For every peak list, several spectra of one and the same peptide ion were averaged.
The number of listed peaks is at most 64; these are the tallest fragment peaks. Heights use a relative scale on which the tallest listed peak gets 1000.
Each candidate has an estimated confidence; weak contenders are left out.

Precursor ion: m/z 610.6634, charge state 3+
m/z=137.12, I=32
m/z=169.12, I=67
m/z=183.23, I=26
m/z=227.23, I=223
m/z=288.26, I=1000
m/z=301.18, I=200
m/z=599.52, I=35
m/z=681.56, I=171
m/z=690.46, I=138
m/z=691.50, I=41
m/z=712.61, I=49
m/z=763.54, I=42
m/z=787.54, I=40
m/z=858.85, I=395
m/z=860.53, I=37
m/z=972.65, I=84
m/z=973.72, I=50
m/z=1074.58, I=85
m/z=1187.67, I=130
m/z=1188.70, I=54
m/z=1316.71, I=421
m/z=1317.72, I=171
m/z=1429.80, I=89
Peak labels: 288.26 y2, 690.46 y6, 681.56 y12(2+), 858.85 y15(2+), 227.23 b2, 712.61 b6, 972.65 b8, 691.50 y6+i, 973.72 b8+i
Likeliest peptide: LLELSRPYPASEADIR, probable, 90%
Elemental formula: C81H132N22O26
Intensity explained: 60%
Order not fixed by the main ion series: E3-L4, S5-R6, P7-Y8, P9-A10, S11-D14, I15-R16

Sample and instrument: Sample source (organism): Zea mays. Precursor fragmentation: HCD. Fragment masses are of low resolution, good to about 0.5 m/z.